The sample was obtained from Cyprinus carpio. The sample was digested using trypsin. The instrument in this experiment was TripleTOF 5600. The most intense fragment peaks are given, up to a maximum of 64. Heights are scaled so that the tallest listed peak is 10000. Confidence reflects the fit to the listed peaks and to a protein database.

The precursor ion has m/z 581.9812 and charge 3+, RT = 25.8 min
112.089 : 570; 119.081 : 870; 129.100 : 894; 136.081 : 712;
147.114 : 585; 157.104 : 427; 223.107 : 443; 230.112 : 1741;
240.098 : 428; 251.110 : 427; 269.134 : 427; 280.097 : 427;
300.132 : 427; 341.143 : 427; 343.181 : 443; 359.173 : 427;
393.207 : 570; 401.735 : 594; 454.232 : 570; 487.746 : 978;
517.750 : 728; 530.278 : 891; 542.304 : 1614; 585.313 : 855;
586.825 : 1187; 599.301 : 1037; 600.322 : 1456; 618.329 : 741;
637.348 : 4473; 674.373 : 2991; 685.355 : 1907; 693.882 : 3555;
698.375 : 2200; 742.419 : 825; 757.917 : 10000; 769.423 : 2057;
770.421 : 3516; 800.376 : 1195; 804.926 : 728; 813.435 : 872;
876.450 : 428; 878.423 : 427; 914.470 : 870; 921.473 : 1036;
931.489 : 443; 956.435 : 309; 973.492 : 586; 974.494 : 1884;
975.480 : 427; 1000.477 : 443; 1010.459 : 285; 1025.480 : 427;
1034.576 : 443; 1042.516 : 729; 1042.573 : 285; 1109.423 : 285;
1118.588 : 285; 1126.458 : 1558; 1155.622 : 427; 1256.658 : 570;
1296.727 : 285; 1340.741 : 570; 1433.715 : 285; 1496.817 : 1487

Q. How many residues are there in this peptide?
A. Residues: 14.

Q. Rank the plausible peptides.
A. TQQITLQEQEITRR
Certainty: 99%

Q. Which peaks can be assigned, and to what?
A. [(401.74, "y6^2+"), (931.49, "y7 +E"), (530.28, "y8^2+ +Q"), (586.83, "y9^2+ +L"), (637.35, "y10^2+ +T"), (693.88, "y11^2+ +I"), (757.92, "y12^2+ +Q"), (230.11, "b2 +TQ"), (813.44, "b7"), (914.47, "y7-NH3"), (1042.52, "y8-NH3"), (1155.62, "y9-NH3"), (1256.66, "y10-NH3"), (1496.82, "y12-H2O"), (341.14, "b3-NH3"), (454.23, "b4-NH3")]

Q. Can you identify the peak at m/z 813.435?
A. Peak at m/z 813.435, assigned b7: the first 7 residues (TQQITLQ), charge 1+.